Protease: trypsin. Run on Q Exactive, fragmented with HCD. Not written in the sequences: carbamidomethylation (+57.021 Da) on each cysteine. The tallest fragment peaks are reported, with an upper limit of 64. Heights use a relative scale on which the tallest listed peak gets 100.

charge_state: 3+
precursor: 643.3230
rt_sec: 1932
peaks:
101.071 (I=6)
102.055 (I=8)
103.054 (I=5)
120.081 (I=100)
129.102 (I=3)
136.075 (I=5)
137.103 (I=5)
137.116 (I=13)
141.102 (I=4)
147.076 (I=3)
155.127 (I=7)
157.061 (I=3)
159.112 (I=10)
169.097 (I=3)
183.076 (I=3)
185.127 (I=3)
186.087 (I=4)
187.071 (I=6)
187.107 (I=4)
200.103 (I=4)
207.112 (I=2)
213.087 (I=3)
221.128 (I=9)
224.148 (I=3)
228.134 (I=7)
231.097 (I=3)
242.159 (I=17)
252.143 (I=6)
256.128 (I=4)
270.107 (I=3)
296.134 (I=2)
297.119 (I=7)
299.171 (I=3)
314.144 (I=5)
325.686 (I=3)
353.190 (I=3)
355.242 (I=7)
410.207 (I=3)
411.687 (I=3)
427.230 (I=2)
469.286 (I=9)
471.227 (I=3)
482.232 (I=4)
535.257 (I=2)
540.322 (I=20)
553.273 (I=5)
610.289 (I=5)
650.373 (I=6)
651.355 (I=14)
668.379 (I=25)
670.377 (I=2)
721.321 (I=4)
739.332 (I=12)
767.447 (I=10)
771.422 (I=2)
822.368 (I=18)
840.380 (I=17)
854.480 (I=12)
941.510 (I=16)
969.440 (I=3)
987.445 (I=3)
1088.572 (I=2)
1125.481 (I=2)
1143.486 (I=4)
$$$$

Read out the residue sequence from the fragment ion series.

Neutral mass 1926.947 Da (precursor m/z 643.3230, 3+).

The y series goes from the C-terminus, and its starting value is water plus a proton (19.018):
y1 155.127: +136.109 = K(+8.01)
y2 242.159: +87.032 = S
y3 355.242: +113.083 = L/I
y4 469.286: +114.044 = N
y5 540.322: +71.036 = A
y6 668.379: +128.057 = Q
y7 767.447: +99.068 = V
y8 854.480: +87.033 = S
y9 941.510: +87.030 = S
y10 1088.572: +147.062 = F
From the final y ion to the full peptide (MH+): 839.38 = a gap, not read here

b series read N-terminus first; origin at a proton (1.007):
b? 252.143: +251.136 = a gap, not read here
b? 353.190: +101.047 = T
b? 482.232: +129.042 = E
b? 553.273: +71.041 = A
b? 610.289: +57.016 = G
b? 739.332: +129.043 = E
b? 840.380: +101.048 = T
b? 987.445: +147.065 = F

Partial sequence: [251.136]TEAGETFSSVQANLSK(+8.01). Mass does not tell L from I, so L stands for either.

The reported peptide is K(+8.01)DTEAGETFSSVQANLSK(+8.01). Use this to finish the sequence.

251.136: K(+8.01)D, 251.136 by calculation
The whole peptide comes to 1926.951 Da, against 1926.947 measured.

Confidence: near certain, 99%
Peak identities: 101.071 [immonium Q], 102.055 [immonium E], 120.081 [immonium F], 137.116 [y1-H2O], 155.127 [y1], 159.112 [internal SV-CO], 169.097 [internal SV-H2O], 186.087 [internal AN], 187.071 [internal GE], 187.107 [internal SV], 200.103 [internal QA], 213.087 [internal TE-H2O], 224.148 [a2], 228.134 [internal VQ], 231.097 [internal TE], 242.159 [y2], 252.143 [b2], 299.171 [internal VQA], 314.144 [internal QAN], 325.686 [y6-H2O 2+], 353.190 [b3], 355.242 [y3], 411.687 [b8-H2O 2+], 427.230 [internal QANL], 469.286 [y4], 482.232 [b4], 535.257 [b5-H2O], 540.322 [y5], 553.273 [b5], 610.289 [b6], 650.373 [y6-H2O], 651.355 [y6-NH3], 668.379 [y6], 721.321 [b7-H2O], 739.332 [b7], 767.447 [y7], 822.368 [b8-H2O], 840.380 [b8], 854.480 [y8], 941.510 [y9], 969.440 [b9-H2O], 987.445 [b9], 1088.572 [y10]